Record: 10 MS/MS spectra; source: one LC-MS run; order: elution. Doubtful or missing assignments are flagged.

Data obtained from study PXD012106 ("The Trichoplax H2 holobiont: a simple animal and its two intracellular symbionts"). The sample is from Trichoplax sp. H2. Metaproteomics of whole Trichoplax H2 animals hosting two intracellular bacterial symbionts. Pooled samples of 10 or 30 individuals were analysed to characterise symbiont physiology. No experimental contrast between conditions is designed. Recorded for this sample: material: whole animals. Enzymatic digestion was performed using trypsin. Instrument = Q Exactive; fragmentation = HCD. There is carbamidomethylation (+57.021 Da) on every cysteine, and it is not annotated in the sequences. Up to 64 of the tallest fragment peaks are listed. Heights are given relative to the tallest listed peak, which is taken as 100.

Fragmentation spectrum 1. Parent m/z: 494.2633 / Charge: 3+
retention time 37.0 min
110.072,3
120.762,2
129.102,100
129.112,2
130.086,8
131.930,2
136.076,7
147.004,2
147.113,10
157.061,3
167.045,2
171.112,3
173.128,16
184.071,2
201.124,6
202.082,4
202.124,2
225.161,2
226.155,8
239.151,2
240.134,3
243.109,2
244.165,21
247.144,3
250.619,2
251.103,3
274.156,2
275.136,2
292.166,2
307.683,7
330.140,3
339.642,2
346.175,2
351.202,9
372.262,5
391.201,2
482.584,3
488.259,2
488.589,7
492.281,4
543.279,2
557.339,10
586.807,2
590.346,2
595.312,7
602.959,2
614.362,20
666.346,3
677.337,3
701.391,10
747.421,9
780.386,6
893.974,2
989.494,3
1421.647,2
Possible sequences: unknown
Neutral mass: 1479.768 Da

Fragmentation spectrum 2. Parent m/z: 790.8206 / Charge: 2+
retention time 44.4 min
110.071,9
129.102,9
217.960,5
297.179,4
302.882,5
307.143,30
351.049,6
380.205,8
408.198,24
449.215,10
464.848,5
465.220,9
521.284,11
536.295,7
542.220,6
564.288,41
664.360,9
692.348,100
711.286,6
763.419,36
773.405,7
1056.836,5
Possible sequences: unassigned
Neutral mass: 1579.627 Da

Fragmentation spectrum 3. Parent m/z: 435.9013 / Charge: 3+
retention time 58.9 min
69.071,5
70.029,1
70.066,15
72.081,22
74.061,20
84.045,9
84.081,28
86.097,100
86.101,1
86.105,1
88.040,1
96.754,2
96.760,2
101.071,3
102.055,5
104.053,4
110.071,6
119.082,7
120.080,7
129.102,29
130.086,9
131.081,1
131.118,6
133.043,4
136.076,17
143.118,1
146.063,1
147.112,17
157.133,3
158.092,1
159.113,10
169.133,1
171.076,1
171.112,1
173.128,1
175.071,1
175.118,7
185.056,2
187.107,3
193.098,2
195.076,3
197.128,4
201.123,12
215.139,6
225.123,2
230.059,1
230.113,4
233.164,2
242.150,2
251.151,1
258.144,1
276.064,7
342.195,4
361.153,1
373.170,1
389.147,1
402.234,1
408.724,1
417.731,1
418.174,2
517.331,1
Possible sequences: no reliable match
Neutral mass: 1304.682 Da

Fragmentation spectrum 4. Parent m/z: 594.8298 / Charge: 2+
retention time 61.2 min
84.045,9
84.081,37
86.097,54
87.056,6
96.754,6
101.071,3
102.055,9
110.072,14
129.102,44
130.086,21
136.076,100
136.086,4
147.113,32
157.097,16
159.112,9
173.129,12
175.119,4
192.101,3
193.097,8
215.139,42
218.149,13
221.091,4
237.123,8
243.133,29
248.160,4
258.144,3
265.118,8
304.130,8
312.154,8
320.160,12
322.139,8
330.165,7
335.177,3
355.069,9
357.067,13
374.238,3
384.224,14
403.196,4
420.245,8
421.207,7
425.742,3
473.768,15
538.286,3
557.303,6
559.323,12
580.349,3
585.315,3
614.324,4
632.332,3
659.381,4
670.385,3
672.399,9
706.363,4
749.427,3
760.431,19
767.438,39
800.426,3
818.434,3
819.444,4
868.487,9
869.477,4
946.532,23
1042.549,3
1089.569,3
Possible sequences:
1. LESVTNRLEK | 85%
Monoisotopic mass: 1187.6510 Da
Explained intensity: 47%
Protein: C-CAP/cofactor C-like domain-containing protein (TRIADDRAFT_63338, B3S128)
Neutral mass: 1187.645 Da
Peak labels: imm. E-H2O at 84.045, imm. K-NH3 at 84.081, imm. L/I at 86.097, imm. N at 87.056, imm. E at 102.055, y1-H2O at 129.102, y1-NH3 at 130.086, y1 at 147.113, a2 at 215.139, b2 at 243.133, y2-H2O at 258.144, b3-H2O at 312.154, b3 at 330.165, y8++ at 473.768, y9++ at 538.286, y5 at 659.381, y6 at 760.431, b7 at 800.426, y8 at 946.532, b9 at 1042.549

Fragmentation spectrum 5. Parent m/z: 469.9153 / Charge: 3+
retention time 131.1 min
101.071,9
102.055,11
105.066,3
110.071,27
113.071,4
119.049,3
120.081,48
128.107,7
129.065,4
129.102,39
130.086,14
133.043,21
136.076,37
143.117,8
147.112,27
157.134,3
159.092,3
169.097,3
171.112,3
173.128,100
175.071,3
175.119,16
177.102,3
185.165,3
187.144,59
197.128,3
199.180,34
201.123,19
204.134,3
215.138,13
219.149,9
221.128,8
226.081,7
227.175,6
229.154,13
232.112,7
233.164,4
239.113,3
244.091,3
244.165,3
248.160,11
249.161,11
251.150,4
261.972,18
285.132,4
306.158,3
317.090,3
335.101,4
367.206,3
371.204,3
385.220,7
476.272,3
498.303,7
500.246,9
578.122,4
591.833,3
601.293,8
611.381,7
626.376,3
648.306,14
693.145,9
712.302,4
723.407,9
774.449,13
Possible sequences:
1. SISSCVYILHTK | 95%
Monoisotopic mass: 1406.7228 Da
Explained intensity: 45%
Protein: DUF985 domain-containing protein (TRIADDRAFT_58537, B3S2Z2)
Neutral mass: 1406.724 Da
Peak labels: imm. H at 110.071, y1-H2O at 129.102, y1-NH3 at 130.086, imm. C(cam) at 133.043, imm. Y at 136.076, y1 at 147.112, a2 at 173.128, b2 at 201.123, y2 at 248.160, internal-SSC-H2O at 317.090, internal-SSC at 335.101, y3-H2O at 367.206, y3 at 385.220, y4 at 498.303, y5 at 611.381, y6 at 774.449

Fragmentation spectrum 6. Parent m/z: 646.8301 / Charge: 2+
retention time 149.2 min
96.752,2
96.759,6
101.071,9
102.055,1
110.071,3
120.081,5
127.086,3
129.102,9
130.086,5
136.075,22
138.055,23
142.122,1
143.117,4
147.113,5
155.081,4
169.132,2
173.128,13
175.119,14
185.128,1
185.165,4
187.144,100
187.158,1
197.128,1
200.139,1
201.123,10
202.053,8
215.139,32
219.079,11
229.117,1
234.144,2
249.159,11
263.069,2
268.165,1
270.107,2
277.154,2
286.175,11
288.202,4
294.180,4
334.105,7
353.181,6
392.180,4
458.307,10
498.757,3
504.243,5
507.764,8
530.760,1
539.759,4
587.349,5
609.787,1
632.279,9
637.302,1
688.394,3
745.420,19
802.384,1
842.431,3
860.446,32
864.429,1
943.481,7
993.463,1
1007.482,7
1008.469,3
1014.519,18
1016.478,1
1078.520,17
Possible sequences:
1. SIVENLNNYAR | 50%
Neutral mass: 1291.646 Da
Peak labels: imm. E at 102.055, imm. Y at 136.075, a2 at 173.128, y1 at 175.119, b2 at 201.123, y5 at 637.302, y7 at 864.429, y8 at 993.463

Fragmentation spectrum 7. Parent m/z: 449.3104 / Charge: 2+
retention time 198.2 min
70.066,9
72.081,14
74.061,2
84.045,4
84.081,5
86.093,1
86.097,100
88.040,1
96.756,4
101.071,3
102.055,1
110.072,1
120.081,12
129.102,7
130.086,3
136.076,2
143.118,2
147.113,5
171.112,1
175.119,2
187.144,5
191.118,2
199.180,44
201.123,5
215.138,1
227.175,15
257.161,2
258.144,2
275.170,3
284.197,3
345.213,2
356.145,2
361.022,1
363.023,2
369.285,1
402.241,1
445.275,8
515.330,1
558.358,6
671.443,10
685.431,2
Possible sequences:
1. LILIGLQK | 85%
Monoisotopic mass: 896.6059 Da
Explained intensity: 75%
Protein: K Homology domain-containing protein (TRIADDRAFT_26766, B3S083)
Neutral mass: 896.606 Da
Peak labels: imm. Q-NH3 at 84.045, imm. K-NH3 at 84.081, imm. L/I at 86.097, imm. Q at 101.071, y1-H2O at 129.102, y1-NH3 at 130.086, internal-IG-CO at 143.118, y1 at 147.113, internal-IG at 171.112, a2 at 199.180, b2 at 227.175, y2-H2O at 257.161, y2-NH3 at 258.144, y2 at 275.170, internal-LIG at 284.197, y4 at 445.275, y5 at 558.358, y6 at 671.443

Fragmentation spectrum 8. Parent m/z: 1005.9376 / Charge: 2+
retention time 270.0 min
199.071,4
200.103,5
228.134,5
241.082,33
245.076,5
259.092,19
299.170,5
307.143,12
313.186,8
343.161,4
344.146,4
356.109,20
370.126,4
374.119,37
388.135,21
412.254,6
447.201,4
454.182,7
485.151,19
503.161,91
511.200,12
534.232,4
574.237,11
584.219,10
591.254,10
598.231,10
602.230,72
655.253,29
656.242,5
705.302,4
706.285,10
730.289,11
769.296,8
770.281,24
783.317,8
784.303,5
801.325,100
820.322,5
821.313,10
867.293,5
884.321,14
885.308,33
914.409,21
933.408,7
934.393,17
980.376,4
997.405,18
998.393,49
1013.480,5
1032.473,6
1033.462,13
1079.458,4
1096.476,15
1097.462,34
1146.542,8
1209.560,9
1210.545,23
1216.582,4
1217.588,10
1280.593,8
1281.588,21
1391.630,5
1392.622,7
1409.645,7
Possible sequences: no reliable match
Neutral mass: 2009.861 Da

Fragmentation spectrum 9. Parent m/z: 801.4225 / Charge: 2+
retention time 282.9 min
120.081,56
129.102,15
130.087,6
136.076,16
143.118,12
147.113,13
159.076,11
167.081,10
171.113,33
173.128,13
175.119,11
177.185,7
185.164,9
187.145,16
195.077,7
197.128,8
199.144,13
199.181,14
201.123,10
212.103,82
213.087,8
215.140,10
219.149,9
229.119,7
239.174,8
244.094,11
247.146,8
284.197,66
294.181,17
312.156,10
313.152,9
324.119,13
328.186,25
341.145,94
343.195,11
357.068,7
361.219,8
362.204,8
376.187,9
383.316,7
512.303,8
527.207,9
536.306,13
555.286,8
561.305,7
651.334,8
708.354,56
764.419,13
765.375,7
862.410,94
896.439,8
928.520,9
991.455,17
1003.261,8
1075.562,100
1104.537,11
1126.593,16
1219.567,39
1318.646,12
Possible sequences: not identified
Neutral mass: 1600.830 Da
Part of the spectrum fits: DAPNEPDVLDIEFK, charge 2, m/z 801.38; its peaks: y1 at 147.113, y2 at 294.181, b5 at 527.207, y4 at 536.306, y5 at 651.334, y6 at 764.419, y9 at 1075.562, y11 at 1318.646

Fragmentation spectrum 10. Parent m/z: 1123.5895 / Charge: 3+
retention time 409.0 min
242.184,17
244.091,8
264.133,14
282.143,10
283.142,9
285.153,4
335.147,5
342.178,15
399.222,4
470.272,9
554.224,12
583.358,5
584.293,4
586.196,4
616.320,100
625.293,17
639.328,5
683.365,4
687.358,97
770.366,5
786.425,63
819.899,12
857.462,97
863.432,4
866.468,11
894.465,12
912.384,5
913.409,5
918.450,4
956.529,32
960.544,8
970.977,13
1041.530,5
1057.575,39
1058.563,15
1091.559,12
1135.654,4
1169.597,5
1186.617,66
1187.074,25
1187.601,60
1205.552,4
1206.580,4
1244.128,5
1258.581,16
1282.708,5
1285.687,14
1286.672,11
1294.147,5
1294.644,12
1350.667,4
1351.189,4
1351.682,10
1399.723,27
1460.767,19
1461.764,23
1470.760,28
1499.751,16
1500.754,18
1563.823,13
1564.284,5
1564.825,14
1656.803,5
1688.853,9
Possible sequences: unknown
Neutral mass: 3367.747 Da